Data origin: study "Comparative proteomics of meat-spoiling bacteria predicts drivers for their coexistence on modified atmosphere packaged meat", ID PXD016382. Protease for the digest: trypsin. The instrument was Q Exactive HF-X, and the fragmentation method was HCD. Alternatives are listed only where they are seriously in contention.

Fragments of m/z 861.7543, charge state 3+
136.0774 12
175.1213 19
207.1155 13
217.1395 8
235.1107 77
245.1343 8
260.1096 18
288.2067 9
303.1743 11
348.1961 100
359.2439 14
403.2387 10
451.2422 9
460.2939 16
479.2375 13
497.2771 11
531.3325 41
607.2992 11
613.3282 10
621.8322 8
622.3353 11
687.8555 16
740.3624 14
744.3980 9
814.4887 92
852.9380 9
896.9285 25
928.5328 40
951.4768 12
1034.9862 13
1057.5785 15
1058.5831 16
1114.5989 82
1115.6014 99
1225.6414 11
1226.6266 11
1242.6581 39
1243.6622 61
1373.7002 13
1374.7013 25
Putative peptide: LSNTVFEPTDPLSC(cam)APTENHPTR
Certainty: 0.60
Fragment ions:
  896.9285 y16 2+
  175.1213 y1
  740.3624 y13 2+
  1034.9862 y18 2+
  951.4768 y8
  607.2992 y5-NH3
  497.2771 b5-H2O